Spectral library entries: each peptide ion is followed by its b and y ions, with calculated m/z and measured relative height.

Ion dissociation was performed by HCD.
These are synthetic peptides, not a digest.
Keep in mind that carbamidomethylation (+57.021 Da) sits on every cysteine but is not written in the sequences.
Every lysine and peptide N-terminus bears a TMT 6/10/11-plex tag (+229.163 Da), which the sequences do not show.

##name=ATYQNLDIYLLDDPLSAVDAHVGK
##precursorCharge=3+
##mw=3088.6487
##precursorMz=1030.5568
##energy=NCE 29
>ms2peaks
[301.207, 15] = b1|[335.216, 18] = y4^2|[370.734, 10] = y5^2|[376.276, 54] = y1|[402.255, 15] = b2|[433.297, 100] = y2|[477.782, 8] = y7^2|[513.301, 11] = y8^2
[532.366, 58] = y3|[556.817, 22] = y9^2|[565.318, 18] = b3|[661.885, 72] = y11^2|[669.424, 52] = y4|[693.377, 26] = b4|[719.399, 15] = y12^2|[740.462, 36] = y5
[776.912, 9] = y13^2|[807.420, 23] = b5|[833.454, 6] = y14^2|[855.489, 57] = y6|[920.504, 19] = b6|[954.557, 38] = y7|[1035.531, 87] = b7|[1112.626, 30] = y9
[1148.615, 70] = b8|[1225.710, 16] = y10|[1311.678, 42] = b9|[1322.763, 51] = y11|[1424.762, 22] = b10|[1552.817, 21] = y13|[1665.901, 9] = y14|[1767.900, 24] = b13

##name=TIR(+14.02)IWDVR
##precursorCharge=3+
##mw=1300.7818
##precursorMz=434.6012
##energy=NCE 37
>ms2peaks
[175.119, 46] = y1|[274.187, 100] = y2|[307.713, 10] = b3^2|[331.218, 19] = b1|[364.255, 3] = b4^2|[389.214, 13] = y3|[444.302, 16] = b2|[457.295, 5] = b5^2
[486.293, 5] = y7^2|[514.808, 88] = b6^2|[564.342, 3] = b7^2|[575.294, 31] = y4|[688.378, 16] = y5

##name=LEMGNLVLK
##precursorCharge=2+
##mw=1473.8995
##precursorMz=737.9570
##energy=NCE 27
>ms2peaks
[343.254, 80] = b1|[376.276, 100] = y1|[472.297, 80] = b2|[489.360, 77] = y2|[588.428, 39] = y3|[603.337, 38] = b3|[660.359, 14] = b4|[701.512, 15] = y4
[774.402, 22] = b5|[872.577, 29] = y6|[887.486, 24] = b6|[986.554, 30] = b7|[1003.617, 25] = y7|[1099.638, 25] = b8|[1132.660, 22] = y8

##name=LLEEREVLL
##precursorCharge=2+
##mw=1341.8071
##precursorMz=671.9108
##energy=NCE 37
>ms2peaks
[132.102, 7] = y1|[245.186, 23] = y2|[343.254, 25] = b1|[344.254, 5] = y3|[435.766, 28] = b5^2|[456.338, 15] = b2|[500.287, 100] = b6^2|[500.787, 51] = y8^2
[549.821, 53] = b7^2|[585.381, 30] = b3|[606.363, 32] = b8^2|[629.398, 12] = y5|[714.424, 13] = b4|[758.441, 21] = y6|[870.525, 5] = b5|[887.483, 10] = y7
[999.567, 26] = b6|[1000.567, 30] = y8|[1098.636, 12] = b7|[1211.720, 2] = b8

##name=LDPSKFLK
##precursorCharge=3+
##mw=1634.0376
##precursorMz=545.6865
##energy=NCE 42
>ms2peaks
[343.254, 21] = b1|[376.276, 37] = y1|[458.281, 97] = b2|[489.360, 17] = y2|[497.347, 4] = y4^2|[500.316, 5] = b5^2|[540.863, 4] = y5^2|[573.850, 5] = b6^2
[589.389, 100] = y6^2|[630.392, 3] = b7^2|[636.428, 17] = y3|[642.366, 1] = b4|[646.903, 8] = y7^2

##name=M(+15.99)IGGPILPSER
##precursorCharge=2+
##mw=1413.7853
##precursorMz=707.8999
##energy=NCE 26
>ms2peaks
[175.119, 100] = y1|[304.162, 5] = y2|[377.206, 73] = b1|[488.246, 68] = y4|[490.290, 39] = b2|[547.311, 15] = b3|[601.330, 15] = y5|[604.333, 21] = b4
[811.467, 24] = y7|[814.469, 32] = b6|[868.489, 22] = y8|[925.510, 81] = y9|[927.553, 94] = b7|[1038.594, 67] = y10|[1111.638, 4] = b9|[1240.681, 27] = b10

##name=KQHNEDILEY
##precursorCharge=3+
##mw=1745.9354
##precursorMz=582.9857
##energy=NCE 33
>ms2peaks
[182.081, 18] = y1|[311.124, 2] = y2|[426.776, 4] = b3^2|[483.798, 3] = b4^2|[548.319, 4] = b5^2|[605.833, 100] = b6^2|[662.375, 46] = b7^2|[718.917, 19] = b8^2
[783.438, 9] = b9^2

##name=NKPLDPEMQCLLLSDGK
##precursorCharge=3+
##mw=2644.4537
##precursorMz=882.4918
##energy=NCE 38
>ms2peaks
[344.213, 3] = b1|[351.239, 6] = b2^2|[376.276, 4] = y1|[399.766, 1] = b3^2|[433.297, 38] = y2|[456.308, 5] = b4^2|[513.821, 100] = b5^2|[548.324, 9] = y3
[562.347, 2] = b6^2|[626.869, 16] = b7^2|[635.356, 26] = y4|[692.389, 8] = b8^2|[701.471, 7] = b2|[748.440, 20] = y5|[756.418, 11] = b9^2|[836.434, 8] = b10^2
[861.524, 12] = y6|[892.976, 2] = b11^2|[911.608, 2] = b4|[974.608, 3] = y7|[1026.635, 17] = b5|[1134.639, 3] = y8|[1252.730, 2] = b7|[1619.833, 1] = y12

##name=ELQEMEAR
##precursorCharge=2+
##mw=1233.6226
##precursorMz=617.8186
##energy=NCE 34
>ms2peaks
[175.119, 84] = y1|[246.156, 81] = y2|[359.213, 52] = b1|[472.297, 30] = b2|[506.239, 36] = y4|[600.355, 27] = b3|[635.282, 8] = y5|[729.398, 93] = b4
[763.340, 17] = y6|[860.439, 47] = b5|[876.424, 56] = y7|[989.481, 100] = b6|[1060.518, 32] = b7

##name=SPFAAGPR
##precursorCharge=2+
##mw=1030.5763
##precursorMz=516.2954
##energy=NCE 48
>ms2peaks
[175.119, 52] = y1|[272.172, 22] = y2|[317.202, 100] = b1|[329.193, 18] = y3|[400.230, 13] = y4|[414.255, 4] = b2|[471.267, 15] = y5|[561.323, 47] = b3
[618.336, 8] = y6|[632.361, 42] = b4|[703.398, 11] = b5|[715.389, 21] = y7|[760.419, 7] = b6